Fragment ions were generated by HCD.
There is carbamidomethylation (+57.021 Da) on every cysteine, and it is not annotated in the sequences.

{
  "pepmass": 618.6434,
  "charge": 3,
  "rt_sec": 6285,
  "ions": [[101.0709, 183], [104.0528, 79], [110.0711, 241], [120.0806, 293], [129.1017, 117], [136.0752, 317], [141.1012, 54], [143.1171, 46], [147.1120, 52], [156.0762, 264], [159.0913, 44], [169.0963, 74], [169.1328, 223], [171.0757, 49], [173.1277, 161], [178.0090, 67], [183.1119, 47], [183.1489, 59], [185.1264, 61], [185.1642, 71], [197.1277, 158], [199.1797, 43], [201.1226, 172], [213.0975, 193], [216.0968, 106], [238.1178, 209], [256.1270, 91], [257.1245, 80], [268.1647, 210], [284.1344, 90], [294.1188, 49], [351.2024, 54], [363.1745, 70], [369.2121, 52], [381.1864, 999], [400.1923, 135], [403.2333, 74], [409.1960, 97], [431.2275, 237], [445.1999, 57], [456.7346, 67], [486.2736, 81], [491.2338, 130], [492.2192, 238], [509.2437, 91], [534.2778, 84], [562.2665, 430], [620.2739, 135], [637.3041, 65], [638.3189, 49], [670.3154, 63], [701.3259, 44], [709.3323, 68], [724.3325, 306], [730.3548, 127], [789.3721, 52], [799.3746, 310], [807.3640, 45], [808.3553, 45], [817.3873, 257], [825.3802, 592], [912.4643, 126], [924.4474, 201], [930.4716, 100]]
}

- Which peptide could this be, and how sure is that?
  PVAYMPASIVTSQQPAGH
Confidence: 99%

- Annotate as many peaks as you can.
  101.07 is imm Q, 104.05 is imm M, 110.07 is imm H, 136.08 is imm Y, 141.10 is int PA-CO, 156.08 is y1+, 169.10 is int PA, 169.13 is a2+, 173.13 is int SI-CO, 183.11 is int SI-H2O, 197.13 is b2+, 201.12 is int SI, 213.10 is y2+, 216.10 is int SQ, 238.12 is int PAS-H2O, 256.13 is int PAS, 257.12 is int QQ, 268.16 is b3+, 284.13 is y3+, 363.17 is y4-H2O+, 369.21 is int PASI, 381.19 is y4+, 403.23 is a4+, 431.23 is b4+, 445.20 is int TSQQ, 492.22 is y5-NH3+, 509.24 is y5+, 562.27 is b5+, 620.27 is y6-NH3+, 637.30 is y6+, 638.32 is y13-NH3++, 724.33 is y7+, 730.35 is b7+, 799.37 is b8-H2O+, 807.36 is y8-H2O+, 808.36 is y8-NH3+, 817.39 is b8+, 825.38 is y8+, 912.46 is b9-H2O+, 924.45 is y9+, 930.47 is b9+

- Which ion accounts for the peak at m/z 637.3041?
  The signal at m/z 637.3041 corresponds to y6+, namely the last 6 residues (QQPAGH), charge 1+.

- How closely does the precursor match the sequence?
  Theory gives m/z 618.6453; the error is then -3.1 ppm.